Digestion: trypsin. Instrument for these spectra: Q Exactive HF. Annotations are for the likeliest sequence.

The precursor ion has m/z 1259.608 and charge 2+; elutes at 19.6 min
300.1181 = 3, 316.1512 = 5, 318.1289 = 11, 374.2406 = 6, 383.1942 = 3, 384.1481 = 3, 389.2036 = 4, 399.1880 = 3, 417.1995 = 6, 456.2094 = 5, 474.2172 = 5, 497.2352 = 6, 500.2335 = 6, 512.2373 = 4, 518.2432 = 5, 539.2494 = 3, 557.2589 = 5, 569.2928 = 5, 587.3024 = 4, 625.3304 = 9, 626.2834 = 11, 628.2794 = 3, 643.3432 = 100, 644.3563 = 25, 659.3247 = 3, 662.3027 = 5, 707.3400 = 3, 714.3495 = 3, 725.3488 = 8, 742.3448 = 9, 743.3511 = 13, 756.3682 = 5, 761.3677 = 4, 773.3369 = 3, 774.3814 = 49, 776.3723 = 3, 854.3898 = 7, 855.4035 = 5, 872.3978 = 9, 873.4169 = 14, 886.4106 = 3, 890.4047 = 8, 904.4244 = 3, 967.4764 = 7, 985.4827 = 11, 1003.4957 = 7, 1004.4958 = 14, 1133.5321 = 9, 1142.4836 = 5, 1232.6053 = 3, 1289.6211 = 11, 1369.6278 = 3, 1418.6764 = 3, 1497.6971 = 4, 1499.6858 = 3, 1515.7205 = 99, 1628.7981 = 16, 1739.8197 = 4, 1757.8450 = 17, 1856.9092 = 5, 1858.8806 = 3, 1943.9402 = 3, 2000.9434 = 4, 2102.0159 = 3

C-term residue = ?
K (lysine).

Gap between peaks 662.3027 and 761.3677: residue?
Observed difference: 99.0650. Matching residue: valine (V). Residue mass: 99.0684.

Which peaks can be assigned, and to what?
374.2406 y3 +NLK | 643.3432 y6 +PGD | 774.3814 y7 +M | 1004.4958 y9 +MV | 1133.5321 y10 +E | 1232.6053 y11 +V | 1289.6211 y12 +G | 1418.6764 y13 +E | 1515.7205 y14 +P | 1628.7981 y15 +L | 1757.8450 y16 +E | 1856.9092 y17 +V | 1943.9402 y18 +S | 2000.9434 y19 +G | 2102.0159 y20 +T | 318.1289 b3 +TTD | 417.1995 b4 +V | 518.2432 b5 +T | 662.3027 b7 +GS | 761.3677 b8 +V | 890.4047 b9 +E | 1003.4957 b10 +L | 625.3304 y6-H2O | 756.3682 y7-H2O | 1497.6971 y14-H2O | 1739.8197 y16-H2O | 300.1181 b3-H2O | 399.1880 b4-H2O | 500.2335 b5-H2O | 557.2589 b6-H2O | 743.3511 b8-H2O | 872.3978 b9-H2O | 985.4827 b10-H2O | 389.2036 a4 | 316.1512 internal TDV | 383.1942 internal PEGV | 384.1481 internal PGDN | 497.2352 internal PGDNL | 512.2373 internal PEGVE

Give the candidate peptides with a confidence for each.
1. TTDVTGSVELPEGVEMVMPGDNLK, confident

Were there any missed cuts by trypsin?
Missed sites: 0.

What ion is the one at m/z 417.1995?
That's b4 at m/z 417.1995, in other words the first 4 residues (TTDV), charge 1+.

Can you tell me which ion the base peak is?
Assignment for m/z 643.3432: y6, i.e. the last 6 residues (PGDNLK), charge 1+.

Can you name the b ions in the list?
b3, b4, b5, b7, b8, b9 and b10.